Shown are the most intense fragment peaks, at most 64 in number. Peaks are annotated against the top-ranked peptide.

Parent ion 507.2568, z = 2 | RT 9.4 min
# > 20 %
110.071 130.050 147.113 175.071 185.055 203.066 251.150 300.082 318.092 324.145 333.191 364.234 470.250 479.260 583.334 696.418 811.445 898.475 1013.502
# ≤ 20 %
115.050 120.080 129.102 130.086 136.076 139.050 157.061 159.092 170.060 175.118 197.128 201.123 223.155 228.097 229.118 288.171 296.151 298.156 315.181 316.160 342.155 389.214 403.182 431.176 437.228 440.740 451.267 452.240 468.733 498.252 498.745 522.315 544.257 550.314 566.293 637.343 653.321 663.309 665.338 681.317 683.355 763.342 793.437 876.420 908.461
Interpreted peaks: y1+ (147.113) | y2+ (333.191) | y3+ (470.250) | y4+ (583.334) | y5+ (696.418) | y6+ (811.445) | y7+ (898.475) | b2+ (203.066) | b3+ (318.092) | b4+ (431.176) | b5+ (544.257) | b6+ (681.317) | y1-H2O+ (129.102) | y1-NH3+ (130.086) | y2-H2O+ (315.181) | y3-H2O+ (452.240) | y6-H2O+ (793.437) | y7-H2O++ (440.740) | b2-H2O+ (185.055) | b3-H2O+ (300.082) | b6-H2O+ (663.309) | a2+ (175.071) | a4+ (403.182) | a6+ (653.321) | parent-H2O++ (498.252) | parent-NH3++ (498.745) | parent+ (1013.502) | DL-CO internal (201.123) | LH-CO internal (223.155) | DL internal (229.118) | LH internal (251.150) | HW-CO internal (296.151) | HW internal (324.145) | LLH internal (364.234) | LHW internal (437.228) | DLLH internal (479.260) | LLHW internal (550.314) | immonium H (110.071) | immonium W (159.092)
Candidate: DSDLLHWK
Match confidence: 99%
Calculated monoisotopic mass: 1012.4978 Da
Error: +1.2 ppm
Neutral mass: 1012.499 Da

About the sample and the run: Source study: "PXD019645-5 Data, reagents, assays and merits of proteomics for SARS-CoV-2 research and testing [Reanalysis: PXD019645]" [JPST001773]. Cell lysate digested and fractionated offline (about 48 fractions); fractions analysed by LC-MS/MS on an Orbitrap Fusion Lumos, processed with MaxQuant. Protein cleavage by trypsin. Which instrument? Orbitrap Fusion Lumos.